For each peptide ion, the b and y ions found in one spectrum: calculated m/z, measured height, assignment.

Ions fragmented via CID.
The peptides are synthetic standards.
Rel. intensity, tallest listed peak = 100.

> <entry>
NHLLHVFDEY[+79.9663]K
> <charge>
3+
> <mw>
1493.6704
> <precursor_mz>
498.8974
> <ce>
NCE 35
mass/charge | rel. int. | annotation
147.113 | 2 | y1
183.100 | 2 | b3^2+
195.575 | 1 | y2^2+
239.642 | 3 | b4^2+
252.109 | 21 | b2
260.096 | 2 | y3^2+
308.172 | 68 | b5^2+
357.706 | 51 | b6^2+
365.193 | 18 | b3
390.142 | 45 | y2
391.144 | 12 | y5^2+
431.240 | 18 | b7^2+
440.678 | 40 | y6^2+
478.277 | 23 | b4
488.754 | 55 | b8^2+
509.208 | 16 | y7^2+
519.185 | 15 | y3
553.275 | 36 | b9^2+
565.750 | 25 | y8^2+
615.336 | 65 | b5
622.292 | 96 | y9^2+
634.212 | 58 | y4
674.790 | 10 | b10^2+
690.821 | 47 | y10^2+
714.405 | 8 | b6
781.280 | 100 | y5
861.473 | 1 | b7
880.349 | 25 | y6
1017.408 | 1 | y7

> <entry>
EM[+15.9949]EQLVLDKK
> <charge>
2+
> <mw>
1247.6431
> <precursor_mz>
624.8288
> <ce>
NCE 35
mass/charge | rel. int. | annotation
275.208 | 100 | y2
390.235 | 25 | y3
503.319 | 67 | y4
560.308 | 33 | y9^2+
602.387 | 50 | y5
715.471 | 33 | y6
746.339 | 17 | b6
843.530 | 25 | y7
859.423 | 8 | b7
972.572 | 33 | y8
974.450 | 42 | b8
1102.545 | 8 | b9

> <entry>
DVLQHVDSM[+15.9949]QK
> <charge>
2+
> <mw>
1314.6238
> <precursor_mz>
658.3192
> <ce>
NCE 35
mass/charge | rel. int. | annotation
215.103 | 15 | b2
275.171 | 4 | y2
328.187 | 13 | b3
422.207 | 6 | y3
430.700 | 20 | y7^2+
456.245 | 5 | b4
494.729 | 8 | y8^2+
509.239 | 61 | y4
521.237 | 1 | b9^2+
551.271 | 48 | y9^2+
593.304 | 35 | b5
600.806 | 40 | y10^2+
624.266 | 53 | y5
692.373 | 36 | b6
723.334 | 50 | y6
807.400 | 55 | b7
860.393 | 100 | y7
894.432 | 5 | b8
988.452 | 16 | y8
1041.467 | 7 | b9
1101.536 | 7 | y9
1169.526 | 10 | b10

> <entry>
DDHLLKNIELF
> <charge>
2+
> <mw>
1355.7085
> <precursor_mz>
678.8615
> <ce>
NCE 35
mass/charge | rel. int. | annotation
279.170 | 33 | y2
368.120 | 21 | b3
382.221 | 2 | y6^2+
408.213 | 4 | y3
418.717 | 2 | b7^2+
475.259 | 7 | b8^2+
481.204 | 38 | b4
495.305 | 2 | y8^2+
521.297 | 5 | y4
539.780 | 26 | b9^2+
563.835 | 21 | y9^2+
594.288 | 52 | b5
596.322 | 100 | b10^2+
621.348 | 7 | y10^2+
635.340 | 13 | y5
722.383 | 10 | b6
763.435 | 30 | y6
836.426 | 10 | b7
876.519 | 35 | y7
949.510 | 28 | b8
989.603 | 14 | y8
1078.553 | 68 | b9
1191.637 | 7 | b10

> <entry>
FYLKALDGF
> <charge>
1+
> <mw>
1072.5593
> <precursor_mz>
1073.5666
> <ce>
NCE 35
mass/charge | rel. int. | annotation
311.139 | 2 | b2
424.223 | 6 | b3
552.318 | 7 | b4
623.355 | 16 | b5
650.351 | 9 | y6
736.439 | 25 | b6
763.435 | 9 | y7
851.466 | 100 | b7
908.488 | 16 | b8
926.498 | 3 | y8

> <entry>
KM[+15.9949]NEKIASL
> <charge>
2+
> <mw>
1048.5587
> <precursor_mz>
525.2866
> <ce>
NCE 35
mass/charge | rel. int. | annotation
219.134 | 35 | y2
276.138 | 6 | b2
290.171 | 6 | y3
403.255 | 12 | y4
416.223 | 44 | b7^2+
459.739 | 100 | b8^2+
461.239 | 21 | y8^2+
519.223 | 12 | b4
531.350 | 6 | y5
647.318 | 21 | b5
660.393 | 6 | y6
760.402 | 29 | b6
774.436 | 24 | y7
831.439 | 32 | b7
921.471 | 59 | y8

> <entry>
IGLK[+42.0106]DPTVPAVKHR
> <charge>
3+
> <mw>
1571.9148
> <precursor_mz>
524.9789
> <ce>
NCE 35
mass/charge | rel. int. | annotation
171.113 | 2 | b2
175.119 | 4 | y1
270.174 | 2 | y4^2+
284.197 | 7 | b3
305.693 | 2 | y5^2+
312.178 | 9 | y2
354.219 | 94 | y6^2+
384.219 | 2 | b7^2+
403.753 | 6 | y7^2+
440.273 | 7 | y3
454.302 | 17 | b4
482.279 | 2 | b9^2+
502.804 | 100 | y9^2+
517.798 | 5 | b10^2+
539.341 | 7 | y4
560.317 | 50 | y10^2+
569.329 | 29 | b5
610.378 | 6 | y5
645.370 | 42 | y11^2+
666.382 | 3 | b6
699.909 | 4 | b13^2+
701.912 | 17 | y12^2+
707.431 | 56 | y6
730.423 | 56 | y13^2+
767.430 | 12 | b7
806.500 | 3 | y7
866.498 | 30 | b8
1004.600 | 3 | y9
1034.588 | 1 | b10
1133.656 | 2 | b11

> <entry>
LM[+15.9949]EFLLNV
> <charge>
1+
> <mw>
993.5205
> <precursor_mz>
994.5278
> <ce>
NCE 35
mass/charge | rel. int. | annotation
390.169 | 3 | b3
458.297 | 2 | y4
537.238 | 14 | b4
605.366 | 9 | y5
650.322 | 38 | b5
734.408 | 10 | y6
763.406 | 98 | b6
877.449 | 100 | b7
881.444 | 1 | y7

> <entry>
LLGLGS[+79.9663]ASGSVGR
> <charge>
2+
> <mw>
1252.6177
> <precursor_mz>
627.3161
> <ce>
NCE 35
mass/charge | rel. int. | annotation
227.175 | 25 | b2
232.140 | 12 | y2
284.197 | 24 | b3
317.169 | 2 | y7^2+
331.209 | 12 | y3
397.281 | 20 | b4
400.669 | 5 | y8^2+
418.241 | 14 | y4
429.179 | 6 | y9^2+
454.302 | 12 | b5
475.262 | 39 | y5
485.721 | 18 | y10^2+
514.232 | 100 | y11^2+
562.294 | 67 | y6
570.774 | 69 | y12^2+
621.301 | 2 | b6
633.331 | 14 | y7
692.338 | 8 | b7
779.370 | 5 | b8
800.330 | 25 | y8
836.391 | 4 | b9
857.351 | 41 | y9
923.423 | 4 | b10
970.435 | 17 | y10
1022.492 | 3 | b11
1027.457 | 42 | y11
1079.513 | 5 | b12
1140.541 | 2 | y12

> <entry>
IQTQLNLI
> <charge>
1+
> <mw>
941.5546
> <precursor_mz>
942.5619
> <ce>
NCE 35
mass/charge | rel. int. | annotation
343.198 | 2 | b3
359.229 | 2 | y3
471.256 | 12 | b4
472.313 | 4 | y4
584.340 | 11 | b5
600.372 | 6 | y5
698.383 | 15 | b6
701.419 | 17 | y6
811.467 | 100 | b7
829.478 | 27 | y7

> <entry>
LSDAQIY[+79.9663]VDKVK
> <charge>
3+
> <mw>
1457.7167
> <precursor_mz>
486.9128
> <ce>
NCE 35
mass/charge | rel. int. | annotation
187.642 | 1 | y3^2+
201.123 | 5 | b2
246.181 | 1 | y2
374.276 | 2 | y3
416.204 | 5 | y6^2+
472.746 | 4 | y7^2+
515.246 | 2 | b5
536.776 | 2 | y8^2+
572.294 | 9 | y9^2+
588.372 | 3 | y5
628.330 | 2 | b6
629.808 | 49 | y10^2+
656.813 | 2 | b11^2+
673.324 | 100 | y11^2+
831.401 | 4 | y6
944.485 | 1 | y7